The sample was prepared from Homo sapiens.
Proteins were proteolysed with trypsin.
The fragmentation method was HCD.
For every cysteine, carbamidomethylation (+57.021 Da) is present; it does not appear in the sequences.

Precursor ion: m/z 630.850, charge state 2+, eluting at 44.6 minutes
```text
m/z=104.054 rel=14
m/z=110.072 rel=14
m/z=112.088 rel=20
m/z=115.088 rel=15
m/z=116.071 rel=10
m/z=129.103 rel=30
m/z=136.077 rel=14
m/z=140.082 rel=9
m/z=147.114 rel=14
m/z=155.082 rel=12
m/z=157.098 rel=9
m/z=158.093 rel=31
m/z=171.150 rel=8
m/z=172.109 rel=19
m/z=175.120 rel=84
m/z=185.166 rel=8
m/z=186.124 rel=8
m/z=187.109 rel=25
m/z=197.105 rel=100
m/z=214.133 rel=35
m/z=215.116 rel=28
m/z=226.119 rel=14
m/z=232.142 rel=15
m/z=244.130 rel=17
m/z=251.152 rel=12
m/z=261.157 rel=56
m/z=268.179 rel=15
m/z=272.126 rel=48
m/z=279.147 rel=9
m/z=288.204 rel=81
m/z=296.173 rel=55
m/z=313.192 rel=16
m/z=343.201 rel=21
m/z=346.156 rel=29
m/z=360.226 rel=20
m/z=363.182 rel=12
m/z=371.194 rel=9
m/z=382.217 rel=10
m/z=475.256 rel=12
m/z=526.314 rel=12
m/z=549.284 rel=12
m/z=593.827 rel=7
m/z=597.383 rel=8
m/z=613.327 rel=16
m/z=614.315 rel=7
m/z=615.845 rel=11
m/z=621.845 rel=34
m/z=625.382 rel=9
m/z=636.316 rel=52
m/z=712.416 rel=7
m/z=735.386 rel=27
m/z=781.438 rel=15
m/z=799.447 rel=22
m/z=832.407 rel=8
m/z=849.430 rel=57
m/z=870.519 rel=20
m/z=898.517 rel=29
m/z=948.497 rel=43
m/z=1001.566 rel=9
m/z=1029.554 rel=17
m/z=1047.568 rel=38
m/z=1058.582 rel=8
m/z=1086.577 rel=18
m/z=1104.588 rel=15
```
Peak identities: 175.12 is y1 +R, 232.14 is y2 +G, 363.18 is y3 +M, 549.28 is y5 +SV, 636.32 is y6 +S, 735.39 is y7 +V, 849.43 is y8 +N, 948.50 is y9 +V, 1047.57 is y10 +V, 214.13 is b2 +GR, 526.31 is b5 +VVN, 625.38 is b6 +V, 313.19 is b6^2, 712.42 is b7 +S, 799.45 is b8 +S, 898.52 is b9 +V, 1029.55 is b10 +M, 1086.58 is b11 +G, 158.09 is y1-NH3, 215.12 is y2-NH3, 346.16 is y3-NH3, 832.41 is y8-NH3, 593.83 is y11-NH3^2, 197.11 is b2-NH3, 296.17 is b3-NH3, 781.44 is b8-H2O, 597.38 is a6, 870.52 is a9, 1001.57 is a10, 1058.58 is a11, 621.85 is precursor-H2O^2, 187.11 is internal VS, 104.05 is immonium M, 112.09 is immonium R-NH3
Top hit: GRVVNVSSVMGR 99%
PTMs: none
Matched intensity: 63%
Cleavages seen: 10 of 11
Source protein: Retinol dehydrogenase 16 (RDH16, O75452)
Location: 157-168
Taxon: Homo sapiens
Residues the ladder does not order: G1-R2